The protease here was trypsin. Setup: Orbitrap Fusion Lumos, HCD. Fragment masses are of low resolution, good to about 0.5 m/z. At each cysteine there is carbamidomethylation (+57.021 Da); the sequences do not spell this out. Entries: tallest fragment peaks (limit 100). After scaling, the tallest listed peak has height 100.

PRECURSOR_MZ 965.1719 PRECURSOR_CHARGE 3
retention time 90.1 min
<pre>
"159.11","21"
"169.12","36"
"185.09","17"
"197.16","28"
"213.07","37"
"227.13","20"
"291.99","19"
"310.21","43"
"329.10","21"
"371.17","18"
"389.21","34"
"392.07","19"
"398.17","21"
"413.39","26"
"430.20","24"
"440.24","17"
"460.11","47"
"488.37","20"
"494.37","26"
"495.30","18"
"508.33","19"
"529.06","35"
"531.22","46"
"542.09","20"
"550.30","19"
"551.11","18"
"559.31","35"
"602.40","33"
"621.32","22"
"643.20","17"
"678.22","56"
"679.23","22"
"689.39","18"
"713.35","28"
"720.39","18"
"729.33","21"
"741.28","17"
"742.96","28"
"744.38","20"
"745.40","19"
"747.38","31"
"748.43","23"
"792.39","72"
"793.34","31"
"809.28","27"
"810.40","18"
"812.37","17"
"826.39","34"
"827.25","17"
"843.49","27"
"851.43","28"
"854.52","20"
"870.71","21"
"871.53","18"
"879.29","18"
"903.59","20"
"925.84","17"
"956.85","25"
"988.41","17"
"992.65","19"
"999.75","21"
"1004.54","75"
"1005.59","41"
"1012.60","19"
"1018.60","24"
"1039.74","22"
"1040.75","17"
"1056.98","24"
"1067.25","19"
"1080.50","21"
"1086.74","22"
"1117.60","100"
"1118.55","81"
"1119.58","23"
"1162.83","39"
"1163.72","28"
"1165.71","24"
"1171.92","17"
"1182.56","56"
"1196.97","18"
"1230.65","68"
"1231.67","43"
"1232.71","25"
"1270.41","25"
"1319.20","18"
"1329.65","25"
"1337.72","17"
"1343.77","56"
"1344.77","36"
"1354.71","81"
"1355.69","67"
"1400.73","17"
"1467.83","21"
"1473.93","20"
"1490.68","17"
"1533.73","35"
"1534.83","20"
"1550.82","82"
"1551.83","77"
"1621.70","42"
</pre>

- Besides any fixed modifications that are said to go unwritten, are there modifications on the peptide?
  No, none to report.

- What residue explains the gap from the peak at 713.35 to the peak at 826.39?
  The gap amounts to 113.04; the matching residue is leucine or isoleucine (L/I) at residue mass 113.08.

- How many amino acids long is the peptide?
  29 residues long.

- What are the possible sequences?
  HIADLAGNPDLILPVPAFNVINGGSHAGN
P(correct): 99%
Lower-ranked matches: nothing close

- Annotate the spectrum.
  1117.60 b11, 1550.82 y16, 1118.55 b11 M+1, 1354.71 y14, 1551.83 y16 M+1, 1004.54 b10, 792.39 b8, 1230.65 b12, 1355.69 y14 M+1, 1343.77 b13, 1231.67 b12 M+1, 1005.59 b10 M+1, 1344.77 b13 M+1, 559.31 b11(2+), 826.39 y9, 793.34 b8 M+1, 713.35 y8, 621.32 b6, 398.17 y4, 854.52 b17(2+), 550.30 b5, 827.25 y9 M+1

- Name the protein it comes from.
  Beta-enolase (ENO3, P13929), residues 133 to 161.

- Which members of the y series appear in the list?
  y4, y8, y9, y14 and y16.

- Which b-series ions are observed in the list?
  b5, b6, b8, b10, b11, b12, b13 and b17.